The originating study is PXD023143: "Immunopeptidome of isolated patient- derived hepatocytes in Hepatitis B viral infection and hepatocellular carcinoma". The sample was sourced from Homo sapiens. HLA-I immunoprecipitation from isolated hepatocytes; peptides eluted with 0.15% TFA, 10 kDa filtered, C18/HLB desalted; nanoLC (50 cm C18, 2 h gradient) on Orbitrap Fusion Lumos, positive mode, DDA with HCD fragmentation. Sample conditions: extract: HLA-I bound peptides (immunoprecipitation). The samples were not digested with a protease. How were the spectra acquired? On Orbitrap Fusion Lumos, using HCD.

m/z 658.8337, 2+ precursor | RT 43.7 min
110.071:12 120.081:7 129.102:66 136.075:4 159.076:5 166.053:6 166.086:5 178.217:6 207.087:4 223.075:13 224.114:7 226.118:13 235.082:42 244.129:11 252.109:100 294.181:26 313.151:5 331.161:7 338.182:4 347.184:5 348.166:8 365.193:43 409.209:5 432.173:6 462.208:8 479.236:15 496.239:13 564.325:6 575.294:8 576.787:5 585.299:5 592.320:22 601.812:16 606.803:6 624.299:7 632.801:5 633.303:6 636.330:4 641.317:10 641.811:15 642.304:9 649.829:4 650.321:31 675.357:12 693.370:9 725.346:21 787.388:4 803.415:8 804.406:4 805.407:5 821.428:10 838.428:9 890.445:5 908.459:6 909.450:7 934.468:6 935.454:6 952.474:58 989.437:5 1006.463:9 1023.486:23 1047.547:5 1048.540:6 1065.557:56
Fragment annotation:
110.071 → immonium H
120.081 → immonium F
166.086 → y1
224.114 → a2
235.082 → b2-NH3
244.129 → int. DK
252.109 → b2
294.181 → y2
313.151 → int. SDK-H2O
331.161 → int. SDK
338.182 → b6-H2O^2
347.184 → b6^2
348.166 → b3-NH3
365.193 → b3
409.209 → y3
432.173 → int. TQSD
462.208 → b4-NH3
479.236 → b4
496.239 → y4
564.325 → a5
575.294 → b5-NH3
592.320 → b5
601.812 → y10^2
624.299 → y5
649.829 → precursor-H2O^2
650.321 → precursor-NH3^2
675.357 → b6-H2O
693.370 → b6
725.346 → y6
803.415 → b7-H2O
804.406 → b7-NH3
821.428 → b7
838.428 → y7
890.445 → b8-H2O
908.459 → b8
934.468 → y8-H2O
935.454 → y8-NH3
952.474 → y8
1006.463 → b9-NH3
1023.486 → b9
1047.547 → y9-H2O
1048.540 → y9-NH3
1065.557 → y9
Ranking:
1) NHINITQSDKF [very strong]
PTMs: none; Molecular formula: C57H89N17O19; Calculated monoisotopic mass: 1315.6521 Da; Precursor error: +0.6 ppm; Taxon: Homo sapiens; Observed mass: 1315.653 Da; Residues the ladder does not order: none